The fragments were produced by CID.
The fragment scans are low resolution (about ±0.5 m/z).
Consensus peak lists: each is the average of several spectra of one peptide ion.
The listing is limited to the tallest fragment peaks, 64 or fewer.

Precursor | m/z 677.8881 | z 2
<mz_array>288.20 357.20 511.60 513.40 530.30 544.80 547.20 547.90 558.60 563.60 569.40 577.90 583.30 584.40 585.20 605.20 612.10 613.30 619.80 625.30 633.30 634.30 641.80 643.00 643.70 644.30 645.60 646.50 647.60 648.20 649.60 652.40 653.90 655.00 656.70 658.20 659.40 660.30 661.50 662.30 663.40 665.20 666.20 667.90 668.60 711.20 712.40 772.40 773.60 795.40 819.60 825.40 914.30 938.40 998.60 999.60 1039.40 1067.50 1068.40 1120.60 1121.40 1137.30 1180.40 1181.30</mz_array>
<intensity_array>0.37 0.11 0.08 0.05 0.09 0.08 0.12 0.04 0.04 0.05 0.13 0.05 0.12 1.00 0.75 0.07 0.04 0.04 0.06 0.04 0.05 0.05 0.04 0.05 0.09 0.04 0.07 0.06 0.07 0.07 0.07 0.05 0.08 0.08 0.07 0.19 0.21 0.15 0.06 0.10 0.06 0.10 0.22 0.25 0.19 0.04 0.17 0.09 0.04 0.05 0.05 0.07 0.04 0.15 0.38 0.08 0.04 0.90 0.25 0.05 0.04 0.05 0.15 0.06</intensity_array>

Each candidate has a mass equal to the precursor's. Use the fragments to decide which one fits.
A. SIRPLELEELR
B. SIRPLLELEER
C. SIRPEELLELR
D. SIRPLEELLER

The peptide is SIRPEELLELR (C). b and y ions matched: 9 for A, 5 for B, 14 for C and 9 for D.

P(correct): 99%
Peak annotations: 288.20 -> y2 | 357.20 -> b3 | 513.40 -> y4-NH3 | 530.30 -> y4 | 577.90 -> y9^2 | 583.30 -> b5 | 634.30 -> y10^2 | 712.40 -> b6 | 772.40 -> y6 | 773.60 -> y6 M+1 | 825.40 -> b7 | 938.40 -> b8 | 998.60 -> y8 | 999.60 -> y8 M+1 | 1067.50 -> b9 | 1068.40 -> b9 M+1 | 1180.40 -> b10 | 1181.30 -> b10 M+1